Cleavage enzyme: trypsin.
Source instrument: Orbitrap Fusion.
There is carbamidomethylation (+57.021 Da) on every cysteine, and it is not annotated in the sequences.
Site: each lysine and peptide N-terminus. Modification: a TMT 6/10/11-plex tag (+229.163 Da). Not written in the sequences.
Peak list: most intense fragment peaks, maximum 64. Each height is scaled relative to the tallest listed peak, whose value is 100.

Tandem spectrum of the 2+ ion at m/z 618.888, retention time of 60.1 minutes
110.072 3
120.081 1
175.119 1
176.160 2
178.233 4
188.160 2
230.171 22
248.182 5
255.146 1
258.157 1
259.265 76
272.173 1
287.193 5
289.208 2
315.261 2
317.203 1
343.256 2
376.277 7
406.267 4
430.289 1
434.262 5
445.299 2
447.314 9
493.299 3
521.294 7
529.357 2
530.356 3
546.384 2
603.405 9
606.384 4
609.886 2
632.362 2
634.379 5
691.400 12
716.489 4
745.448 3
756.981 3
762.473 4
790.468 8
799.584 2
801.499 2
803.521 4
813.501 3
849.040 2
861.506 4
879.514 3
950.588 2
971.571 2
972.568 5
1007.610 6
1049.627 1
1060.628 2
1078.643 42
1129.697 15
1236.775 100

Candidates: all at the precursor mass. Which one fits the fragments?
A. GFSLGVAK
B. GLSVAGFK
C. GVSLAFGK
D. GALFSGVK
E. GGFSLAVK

A, which is GFSLGVAK. Matched fragment ions of the b and y series: 14 for A, 4 for B, 4 for C, 4 for D and 6 for E.

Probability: 0.99
Peak labels:
ion	m/z
y_1	376.277
y_2	447.314
y_3	546.384
y_4	603.405
y_5	716.489
y_6	803.521
y_7	950.588
b_1	287.193
b_2	434.262
b_3	521.294
b_4	634.379
b_5	691.400
b_6	790.468
b_7	861.506
y_2-NH3	430.289
y_3-NH3	529.357
a_2	406.267
a_3	493.299
a_4	606.384
a_6	762.473
p-H2O++	609.886
p	1236.775
imm F	120.081
whole tag	230.171